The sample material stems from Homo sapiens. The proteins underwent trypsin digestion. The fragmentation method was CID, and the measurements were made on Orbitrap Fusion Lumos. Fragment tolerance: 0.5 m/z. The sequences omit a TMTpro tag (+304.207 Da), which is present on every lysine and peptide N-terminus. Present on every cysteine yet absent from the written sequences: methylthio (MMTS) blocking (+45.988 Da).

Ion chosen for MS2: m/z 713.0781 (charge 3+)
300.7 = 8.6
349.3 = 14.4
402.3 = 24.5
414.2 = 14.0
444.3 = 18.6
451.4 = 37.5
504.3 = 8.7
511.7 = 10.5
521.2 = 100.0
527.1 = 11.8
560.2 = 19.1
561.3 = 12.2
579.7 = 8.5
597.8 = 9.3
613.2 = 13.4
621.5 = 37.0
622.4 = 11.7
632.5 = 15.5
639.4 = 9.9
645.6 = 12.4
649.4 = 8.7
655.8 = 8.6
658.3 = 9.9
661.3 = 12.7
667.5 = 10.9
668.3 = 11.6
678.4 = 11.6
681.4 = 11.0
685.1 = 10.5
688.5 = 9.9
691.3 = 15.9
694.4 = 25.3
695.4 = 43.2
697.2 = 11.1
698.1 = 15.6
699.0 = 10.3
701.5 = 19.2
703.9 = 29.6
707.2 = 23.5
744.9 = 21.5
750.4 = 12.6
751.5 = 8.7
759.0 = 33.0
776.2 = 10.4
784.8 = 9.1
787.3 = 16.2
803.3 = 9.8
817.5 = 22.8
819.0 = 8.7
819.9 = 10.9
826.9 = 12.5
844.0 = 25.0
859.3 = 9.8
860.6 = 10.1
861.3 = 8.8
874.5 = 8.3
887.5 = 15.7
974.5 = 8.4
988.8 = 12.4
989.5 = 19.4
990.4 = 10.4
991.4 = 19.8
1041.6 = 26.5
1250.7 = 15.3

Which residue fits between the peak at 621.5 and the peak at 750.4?
Measured gap 128.9 versus residue mass 129.0: a match to glutamate (E).

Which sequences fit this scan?
* VSPVGETYIHEGLK, 99%

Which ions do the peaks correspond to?
y1 at 451.4; y3 at 621.5; y4 at 750.4; y5 at 887.5; y5^2 at 444.3; b9 at 1250.7; b10^2 at 694.4; b11^2 at 759.0; b13^2 at 844.0; p-H2O^3 at 707.2; y3 13C at 622.4

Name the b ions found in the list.
b9, b10, b11 and b13.